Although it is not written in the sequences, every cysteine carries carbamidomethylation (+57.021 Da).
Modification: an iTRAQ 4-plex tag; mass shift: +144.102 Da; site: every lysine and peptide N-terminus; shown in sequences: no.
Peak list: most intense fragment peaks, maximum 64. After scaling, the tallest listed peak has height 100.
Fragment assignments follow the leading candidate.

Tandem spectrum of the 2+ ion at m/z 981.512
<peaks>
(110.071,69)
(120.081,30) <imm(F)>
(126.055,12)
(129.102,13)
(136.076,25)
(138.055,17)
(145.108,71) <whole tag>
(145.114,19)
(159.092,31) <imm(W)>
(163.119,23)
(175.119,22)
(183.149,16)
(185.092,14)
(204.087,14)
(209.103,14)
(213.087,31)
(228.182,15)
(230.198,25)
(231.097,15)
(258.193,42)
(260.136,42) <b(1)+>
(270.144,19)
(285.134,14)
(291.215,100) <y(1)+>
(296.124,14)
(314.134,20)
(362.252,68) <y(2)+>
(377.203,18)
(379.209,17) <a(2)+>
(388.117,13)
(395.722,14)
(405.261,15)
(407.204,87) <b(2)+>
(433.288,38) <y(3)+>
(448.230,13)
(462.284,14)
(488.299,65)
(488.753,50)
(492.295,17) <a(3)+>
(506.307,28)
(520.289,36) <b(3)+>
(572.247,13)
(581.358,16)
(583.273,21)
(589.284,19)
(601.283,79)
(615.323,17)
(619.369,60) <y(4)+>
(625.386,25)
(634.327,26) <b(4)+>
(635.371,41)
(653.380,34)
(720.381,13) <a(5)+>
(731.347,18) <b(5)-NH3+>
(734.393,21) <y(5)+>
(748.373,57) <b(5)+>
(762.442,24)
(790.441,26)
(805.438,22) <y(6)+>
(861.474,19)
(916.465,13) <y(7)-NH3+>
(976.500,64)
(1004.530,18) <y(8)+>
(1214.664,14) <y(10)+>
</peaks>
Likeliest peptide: N(deam)FINNPLAQADWAAK (90%)
Mods: deamidation on N1
Formula: C84[13C]6H136N22[15N]2O25
Monoisotopic mass: 1961.0250 Da
Explained intensity: 42%
Cleavages seen: 12 of 14
From protein: Myosin-9 (Myh9, Q8VDD5)
Position in protein: 15-29
Order not fixed by the main ion series: P6-L7, A8-Q9

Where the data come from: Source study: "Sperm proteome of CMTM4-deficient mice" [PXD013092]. Sample origin: Mus musculus. Recorded for this sample: material: sperm; itraq mix: Cmtm4 knockout and wild type. The digest was prepared with trypsin. Run on Q Exactive.